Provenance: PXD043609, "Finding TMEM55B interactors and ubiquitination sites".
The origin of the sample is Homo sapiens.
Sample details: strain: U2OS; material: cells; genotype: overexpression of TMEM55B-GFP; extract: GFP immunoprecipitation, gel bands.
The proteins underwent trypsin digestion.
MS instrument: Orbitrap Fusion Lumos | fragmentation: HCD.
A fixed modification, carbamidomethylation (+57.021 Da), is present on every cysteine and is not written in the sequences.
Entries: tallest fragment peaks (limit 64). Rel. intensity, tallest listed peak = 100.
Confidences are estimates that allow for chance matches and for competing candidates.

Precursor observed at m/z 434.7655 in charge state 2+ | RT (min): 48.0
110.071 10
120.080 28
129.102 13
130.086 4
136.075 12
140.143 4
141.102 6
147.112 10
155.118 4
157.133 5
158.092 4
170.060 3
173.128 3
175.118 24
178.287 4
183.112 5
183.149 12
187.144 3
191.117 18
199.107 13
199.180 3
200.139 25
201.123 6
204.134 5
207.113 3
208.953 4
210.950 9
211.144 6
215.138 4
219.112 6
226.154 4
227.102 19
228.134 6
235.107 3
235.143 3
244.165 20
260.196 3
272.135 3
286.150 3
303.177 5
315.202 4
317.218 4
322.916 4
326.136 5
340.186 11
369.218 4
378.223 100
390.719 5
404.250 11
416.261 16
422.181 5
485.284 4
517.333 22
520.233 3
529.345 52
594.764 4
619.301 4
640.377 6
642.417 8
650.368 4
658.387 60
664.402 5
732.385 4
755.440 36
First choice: LPELLQR
Confidence in the match: moderate, 75%
Measured neutral mass: 867.516 Da
Assigned peaks: 158.092 y(1)-NH3 | 175.118 y(1) | 183.149 a(2) | 199.107 PE-CO internal | 211.144 b(2) | 227.102 PE internal | 286.150 y(2)-NH3 | 303.177 y(2) | 340.186 b(3) | 369.218 y(6)-H2O++ | 378.223 y(6)++ | 416.261 y(3) | 529.345 y(4) | 640.377 y(5)-H2O | 658.387 y(5) | 755.440 y(6)